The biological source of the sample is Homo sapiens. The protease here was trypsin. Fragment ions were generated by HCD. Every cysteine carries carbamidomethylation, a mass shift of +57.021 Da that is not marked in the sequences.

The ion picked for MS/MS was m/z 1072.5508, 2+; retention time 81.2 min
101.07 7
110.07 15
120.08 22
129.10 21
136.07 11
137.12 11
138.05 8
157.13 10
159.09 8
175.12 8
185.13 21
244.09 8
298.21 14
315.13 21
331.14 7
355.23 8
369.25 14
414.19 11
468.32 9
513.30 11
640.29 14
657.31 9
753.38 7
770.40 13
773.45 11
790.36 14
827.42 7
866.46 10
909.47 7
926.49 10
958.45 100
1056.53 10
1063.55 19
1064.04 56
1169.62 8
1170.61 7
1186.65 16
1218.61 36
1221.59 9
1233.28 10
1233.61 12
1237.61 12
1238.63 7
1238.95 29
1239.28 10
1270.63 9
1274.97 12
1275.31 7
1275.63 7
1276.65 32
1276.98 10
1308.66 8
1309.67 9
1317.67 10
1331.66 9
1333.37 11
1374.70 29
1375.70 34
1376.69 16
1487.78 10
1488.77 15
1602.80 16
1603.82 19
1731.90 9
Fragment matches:
mz,ion
175.12,y(1) +R
790.36,y(7)
958.45,y(9) +PA
1218.61,y(11) +FI
1317.67,y(12) +V
1374.70,y(13) +G
1487.78,y(14) +L
1602.80,y(15) +D
244.09,b(2) +QD
315.13,b(3) +A
414.19,b(4) +V
657.31,b(6) +KD
770.40,b(7) +L
827.42,b(8) +G
926.49,b(9) +V
1186.65,b(11) +FI
640.29,b(6)-NH3
753.38,b(7)-NH3
909.47,b(9)-NH3
1056.53,b(10)-NH3
1169.62,b(11)-NH3
101.07,a(1)
1063.55,precursor-H2O(2+)
1064.04,precursor-NH3(2+)
331.14,internal-MAQ
120.08,immonium F
1375.70,y(13) 13C
1603.82,y(15) 13C
Rank 1: QDAVKDLGVFIPAPMAQGMR (99%)
PTMs: none | Chemical formula: C94H154N26O27S2 | Theoretical neutral mass: 2143.0918 Da | Residues the ladder does not order: Q1-D2, F10-I11, P12-A13, P14-M19